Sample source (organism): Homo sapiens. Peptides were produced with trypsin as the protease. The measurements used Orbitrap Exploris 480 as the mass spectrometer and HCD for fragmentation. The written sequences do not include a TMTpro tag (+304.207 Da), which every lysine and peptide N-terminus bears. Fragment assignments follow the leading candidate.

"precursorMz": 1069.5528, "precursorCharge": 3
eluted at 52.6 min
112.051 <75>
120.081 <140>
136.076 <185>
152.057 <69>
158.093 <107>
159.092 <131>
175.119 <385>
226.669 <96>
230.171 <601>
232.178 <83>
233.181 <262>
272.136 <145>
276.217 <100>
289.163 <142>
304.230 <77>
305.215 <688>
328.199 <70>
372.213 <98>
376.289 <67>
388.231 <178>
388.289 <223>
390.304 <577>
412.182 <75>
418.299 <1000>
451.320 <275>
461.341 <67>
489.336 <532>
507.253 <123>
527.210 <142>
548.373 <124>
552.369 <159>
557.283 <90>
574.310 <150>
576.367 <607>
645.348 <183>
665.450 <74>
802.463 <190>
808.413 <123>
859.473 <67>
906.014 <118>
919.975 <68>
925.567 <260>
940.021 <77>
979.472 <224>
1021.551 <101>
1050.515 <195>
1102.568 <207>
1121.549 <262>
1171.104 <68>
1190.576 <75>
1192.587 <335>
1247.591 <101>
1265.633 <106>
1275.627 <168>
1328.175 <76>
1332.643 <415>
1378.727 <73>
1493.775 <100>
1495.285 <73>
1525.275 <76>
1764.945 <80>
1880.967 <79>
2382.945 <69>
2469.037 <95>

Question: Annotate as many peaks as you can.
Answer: 175.119 (y1), 289.163 (y2), 388.231 (y3), 574.310 (y4), 645.348 (y5), 808.413 (y6), 979.472 (y8), 1050.515 (y9), 1121.549 (y10), 1192.587 (y11), 418.299 (b1), 489.336 (b2), 576.367 (b3), 802.463 (b5), 1102.568 (b8), 1265.633 (b9), 1378.727 (b10), 906.014 (b11++), 158.093 (y1-NH3), 272.136 (y2-NH3), 557.283 (y4-NH3), 1275.627 (y12-CH4SO), 1332.643 (y13-CH4SO), 1764.945 (y14-CH4SO), 390.304 (a1), 461.341 (a2), 548.373 (a3), 412.182 (internal PEGQ), 527.210 (internal PEGQD), 136.076 (immonium Y), 159.092 (immonium W), 305.215 (whole tag)

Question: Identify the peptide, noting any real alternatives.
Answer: IASPEGQDYLKGM(ox)AAAGNYAWVNR
Assignment confidence: 99%

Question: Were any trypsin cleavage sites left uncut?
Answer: Missed cleavage count: 1; located after K11.

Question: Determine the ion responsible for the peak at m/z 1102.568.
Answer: m/z 1102.568 is b8: the first 8 residues (IASPEGQD), charge 1+.